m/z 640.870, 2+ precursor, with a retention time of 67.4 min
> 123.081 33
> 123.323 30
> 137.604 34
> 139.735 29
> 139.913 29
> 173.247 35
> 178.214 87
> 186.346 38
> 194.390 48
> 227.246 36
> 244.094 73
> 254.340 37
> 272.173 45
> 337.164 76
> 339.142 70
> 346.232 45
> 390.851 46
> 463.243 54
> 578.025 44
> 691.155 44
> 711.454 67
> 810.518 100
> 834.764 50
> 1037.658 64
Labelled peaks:
272.173: y2 +PR
711.454: y6
810.518: y7 +V
1037.658: y9 +NI
244.094: b2 +NE
Candidate: NENIVNVLLPR
How sure: fairly confident
Competing matches: nothing close
Calculated monoisotopic mass: 1279.7248 Da; Explained intensity: 29%; Backbone bonds with an ion: 4 of 10; Protein's organism: Plasmodium berghei; Order taken from the database: N1-E2, N3-I4, N6-L9, P10-R11

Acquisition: Species: Plasmodium berghei ANKA. Peptides were generated by digestion with trypsin. Instrument | Orbitrap Fusion Lumos.